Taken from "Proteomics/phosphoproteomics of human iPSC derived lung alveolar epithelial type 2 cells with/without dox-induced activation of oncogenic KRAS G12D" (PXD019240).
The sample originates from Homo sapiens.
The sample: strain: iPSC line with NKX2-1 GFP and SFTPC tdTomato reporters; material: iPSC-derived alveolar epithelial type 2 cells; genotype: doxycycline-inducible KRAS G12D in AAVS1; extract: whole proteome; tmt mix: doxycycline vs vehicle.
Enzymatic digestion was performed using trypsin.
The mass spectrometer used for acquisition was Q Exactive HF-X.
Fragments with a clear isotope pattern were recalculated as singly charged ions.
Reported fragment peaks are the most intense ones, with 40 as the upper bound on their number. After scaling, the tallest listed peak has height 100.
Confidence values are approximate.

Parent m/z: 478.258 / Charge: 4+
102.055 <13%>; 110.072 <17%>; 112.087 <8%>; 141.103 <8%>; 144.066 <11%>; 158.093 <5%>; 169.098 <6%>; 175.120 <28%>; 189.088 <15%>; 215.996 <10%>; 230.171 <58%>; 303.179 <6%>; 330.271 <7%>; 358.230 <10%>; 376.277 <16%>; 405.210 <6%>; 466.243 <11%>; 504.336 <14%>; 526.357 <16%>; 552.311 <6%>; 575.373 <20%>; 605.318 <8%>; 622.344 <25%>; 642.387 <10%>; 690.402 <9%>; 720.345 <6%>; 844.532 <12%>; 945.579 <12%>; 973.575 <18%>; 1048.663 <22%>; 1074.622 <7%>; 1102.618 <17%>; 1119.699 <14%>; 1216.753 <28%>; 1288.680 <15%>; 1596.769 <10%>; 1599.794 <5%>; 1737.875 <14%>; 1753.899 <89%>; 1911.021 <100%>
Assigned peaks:
  175.120 y1 +R
  303.179 y2 +Q
  466.243 y3 +Y
  622.344 y4 +R
  358.230 b1 +(tmt)-Q
  844.532 b3 +EK(tmt)
  973.575 b4 +E
  1102.618 b5 +E
  1288.680 b7 +AD
  158.093 y1-NH3
  605.318 y4-NH3
  720.345 y5-NH3
  945.579 a4
  1074.622 a5
  102.055 imm. E
  112.087 imm. R-NH3
  230.171 whole tag
Suggested sequence: (tmt)-QEK(tmt)EEADRYQR [near certain]
Matched intensity: 36% | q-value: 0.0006 | Protein's organism: Homo sapiens | Precursor neutral mass: 1909.003 Da | Residues the ladder does not order: E2-K3, A6-D7